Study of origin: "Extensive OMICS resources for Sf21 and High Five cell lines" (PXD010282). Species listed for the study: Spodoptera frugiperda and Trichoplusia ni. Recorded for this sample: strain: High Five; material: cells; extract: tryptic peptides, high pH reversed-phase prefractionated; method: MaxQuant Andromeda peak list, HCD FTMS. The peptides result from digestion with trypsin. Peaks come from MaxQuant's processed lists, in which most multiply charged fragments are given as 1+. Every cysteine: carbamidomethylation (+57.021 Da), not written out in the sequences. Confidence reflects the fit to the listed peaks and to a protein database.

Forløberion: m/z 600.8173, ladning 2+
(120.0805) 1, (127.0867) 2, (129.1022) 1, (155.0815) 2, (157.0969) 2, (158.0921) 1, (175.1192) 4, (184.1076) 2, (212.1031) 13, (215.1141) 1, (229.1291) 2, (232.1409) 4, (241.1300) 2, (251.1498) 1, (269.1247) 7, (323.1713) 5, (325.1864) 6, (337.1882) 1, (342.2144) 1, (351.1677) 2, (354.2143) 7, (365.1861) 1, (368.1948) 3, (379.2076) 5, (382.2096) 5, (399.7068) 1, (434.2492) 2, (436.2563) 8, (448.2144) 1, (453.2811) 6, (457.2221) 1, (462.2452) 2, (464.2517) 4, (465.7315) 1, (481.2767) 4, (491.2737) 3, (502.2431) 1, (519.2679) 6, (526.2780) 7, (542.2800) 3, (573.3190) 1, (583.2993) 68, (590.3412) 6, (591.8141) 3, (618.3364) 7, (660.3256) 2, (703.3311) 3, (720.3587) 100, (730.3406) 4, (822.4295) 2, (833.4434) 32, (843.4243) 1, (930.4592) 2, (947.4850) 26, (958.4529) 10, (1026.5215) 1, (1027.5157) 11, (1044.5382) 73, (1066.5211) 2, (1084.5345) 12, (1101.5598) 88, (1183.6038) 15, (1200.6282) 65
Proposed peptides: {"VGPNLHGFFGR": 0.99}
Formula: C56H81N17O13; Error: +0.1 ppm; Share of listed intensity explained: 89%; Backbone bonds with an ion: 10 of 10; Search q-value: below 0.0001; Species: Trichoplusia ni; Residues the ladder does not order: none
Fragment assignments:
(120.0805) 1 <F immonium>, (127.0867) 2 <GP-CO internal>, (129.1022) 1 <a2>, (155.0815) 2 <GP internal>, (157.0969) 2 <b2>, (158.0921) 1 <y1-NH3>, (175.1192) 4 <y1>, (184.1076) 2 <PN-CO internal>, (212.1031) 13 <PN internal>, (215.1141) 1 <y2-NH3>, (229.1291) 2 <?>, (232.1409) 4 <y2>, (241.1300) 2 <?>, (251.1498) 1 <LH internal>, (269.1247) 7 <GPN internal>, (323.1713) 5 <?>, (325.1864) 6 <PNL internal>, (337.1882) 1 <?>, (342.2144) 1 <?>, (351.1677) 2 <b4-NH3>, (354.2143) 7 <?>, (365.1861) 1 <?>, (368.1948) 3 <b4>, (379.2076) 5 <y3>, (382.2096) 5 <GPNL internal>, (399.7068) 1 <?>, (434.2492) 2 <?>, (436.2563) 8 <?>, (448.2144) 1 <?>, (453.2811) 6 <a5>, (457.2221) 1 <?>, (462.2452) 2 <PNLH internal>, (464.2517) 4 <b5-NH3>, (465.7315) 1 <y8-NH3^2>, (481.2767) 4 <b5>, (491.2737) 3 <?>, (502.2431) 1 <?>, (519.2679) 6 <PNLHG internal>, (526.2780) 7 <y4>, (542.2800) 3 <?>, (573.3190) 1 <?>, (583.2993) 68 <y5>, (590.3412) 6 <a6>, (591.8141) 3 <parent-H2O^2>, (618.3364) 7 <b6>, (660.3256) 2 <?>, (703.3311) 3 <y6-NH3>, (720.3587) 100 <y6>, (730.3406) 4 <?>, (822.4295) 2 <b8>, (833.4434) 32 <y7>, (843.4243) 1 <?>, (930.4592) 2 <y8-NH3>, (947.4850) 26 <y8>, (958.4529) 10 <?>, (1026.5215) 1 <b10>, (1027.5157) 11 <y9-NH3>, (1044.5382) 73 <y9>, (1066.5211) 2 <?>, (1084.5345) 12 <y10-NH3>, (1101.5598) 88 <y10>, (1183.6038) 15 <?>, (1200.6282) 65 <parent>